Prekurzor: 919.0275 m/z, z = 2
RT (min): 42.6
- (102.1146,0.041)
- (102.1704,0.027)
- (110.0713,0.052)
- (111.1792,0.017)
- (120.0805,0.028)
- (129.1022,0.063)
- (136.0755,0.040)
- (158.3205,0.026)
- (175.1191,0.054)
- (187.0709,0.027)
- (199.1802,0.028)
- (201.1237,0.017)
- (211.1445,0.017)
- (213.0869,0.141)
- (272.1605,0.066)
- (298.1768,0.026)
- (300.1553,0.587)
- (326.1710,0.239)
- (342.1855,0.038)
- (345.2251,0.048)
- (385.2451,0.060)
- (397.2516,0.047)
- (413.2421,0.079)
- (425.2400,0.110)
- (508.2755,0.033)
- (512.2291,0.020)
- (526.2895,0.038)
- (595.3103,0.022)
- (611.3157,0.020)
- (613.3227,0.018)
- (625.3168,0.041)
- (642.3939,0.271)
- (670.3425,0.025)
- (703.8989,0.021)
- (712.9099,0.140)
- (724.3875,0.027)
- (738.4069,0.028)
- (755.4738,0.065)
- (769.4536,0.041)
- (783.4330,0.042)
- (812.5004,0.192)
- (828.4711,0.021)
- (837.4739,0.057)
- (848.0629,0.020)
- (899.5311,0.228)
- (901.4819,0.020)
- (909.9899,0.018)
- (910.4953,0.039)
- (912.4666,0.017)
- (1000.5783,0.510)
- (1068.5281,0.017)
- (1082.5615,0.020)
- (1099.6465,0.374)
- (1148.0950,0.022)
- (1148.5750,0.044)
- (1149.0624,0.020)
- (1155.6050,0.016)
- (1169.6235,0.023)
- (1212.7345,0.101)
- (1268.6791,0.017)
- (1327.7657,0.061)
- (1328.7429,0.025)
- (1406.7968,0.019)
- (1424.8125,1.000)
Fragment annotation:
- 175.1191: y1 +R
- 345.2251: y3 +AV
- 642.3939: y6 +PTV
- 755.4738: y7 +L
- 812.5004: y8 +G
- 899.5311: y9 +S
- 1000.5783: y10 +T
- 1099.6465: y11 +V
- 1212.7345: y12 +I
- 1327.7657: y13 +D
- 1424.8125: y14 +P
- 712.9099: y14^2+
- 769.4536: y15^2+ +I
- 187.0709: b2 +AD
- 300.1553: b3 +I
- 413.2421: b4 +I
- 625.3168: b6 +PD
- 738.4069: b7 +I
- 837.4739: b8 +V
- 1406.7968: y14-H2O
- 703.8989: y14-H2O^2+
- 272.1605: a3
- 385.2451: a4
- 201.1237: int. VT
- 211.1445: int. IP
- 213.0869: int. PD
- 298.1768: int. PTV
- 326.1710: int. IPD
- 425.2400: int. PDIV
- 526.2895: int. PDIVT
- 613.3227: int. PDIVTS
Assignment: ADIIPDIVTSGLPTVAVR (confidence 99%)
Matched intensity: 83%
Observed mass: 1836.040 Da

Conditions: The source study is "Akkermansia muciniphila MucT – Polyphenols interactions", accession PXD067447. Sample origin: Akkermansia muciniphila ATCC BAA-835. Recorded for this sample: strain: MucT (ATCC BAA-835); material: cells; medium: basal medium; treatment: vehicle control; time: 21 h. Digested with trypsin. How were the spectra acquired? On Orbitrap Exploris 480, using HCD.